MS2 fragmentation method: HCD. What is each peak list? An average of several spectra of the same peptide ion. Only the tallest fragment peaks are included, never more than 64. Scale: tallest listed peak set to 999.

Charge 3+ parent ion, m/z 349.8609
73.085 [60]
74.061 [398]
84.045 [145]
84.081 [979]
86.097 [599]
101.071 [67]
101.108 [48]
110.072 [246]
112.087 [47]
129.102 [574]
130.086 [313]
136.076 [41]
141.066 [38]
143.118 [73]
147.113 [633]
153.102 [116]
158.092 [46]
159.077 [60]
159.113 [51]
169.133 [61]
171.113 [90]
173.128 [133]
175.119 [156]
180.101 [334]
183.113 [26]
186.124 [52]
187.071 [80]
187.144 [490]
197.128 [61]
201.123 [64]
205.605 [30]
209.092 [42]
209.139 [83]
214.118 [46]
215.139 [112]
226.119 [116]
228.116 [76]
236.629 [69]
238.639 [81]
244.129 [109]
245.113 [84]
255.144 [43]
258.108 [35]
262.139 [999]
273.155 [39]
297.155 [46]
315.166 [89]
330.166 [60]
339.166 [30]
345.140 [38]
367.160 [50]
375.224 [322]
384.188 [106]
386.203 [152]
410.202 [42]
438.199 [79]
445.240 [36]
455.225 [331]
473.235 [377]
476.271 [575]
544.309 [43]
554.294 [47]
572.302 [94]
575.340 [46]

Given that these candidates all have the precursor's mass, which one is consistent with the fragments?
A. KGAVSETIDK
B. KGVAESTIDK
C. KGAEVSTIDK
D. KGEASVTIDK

The peptide is KGEASVTIDK (D). Matched b and y ions by option: 8 for A, 8 for B, 9 for C and 12 for D.

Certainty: very strong, 99%
Fragment ions:
y1^2: 74.061
Imm-E-18: 84.045
Imm-K-17: 84.081
Imm-L/I: 86.097
a1: 101.108
y1-18: 129.102
y1-17: 130.086
AS-18 internal: 141.066
y1: 147.113
AS internal: 159.077
VT-28 internal: 173.128
VT-18 internal: 183.113
b2: 186.124
GE internal: 187.071
TI-28 internal: 187.144
TI-18 internal: 197.128
VT internal: 201.123
TI internal: 215.139
b5-18^2: 228.116
y4^2: 238.639
y2-18: 244.129
y2-17: 245.113
GEA internal: 258.108
y2: 262.139
b3-18: 297.155
b3: 315.166
TID internal: 330.166
GEAS internal: 345.140
y3: 375.224
b4: 386.203
a5: 445.240
b5-18: 455.225
b5: 473.235
y4: 476.271
a6: 544.309
b6-18: 554.294
b6: 572.302
y5: 575.340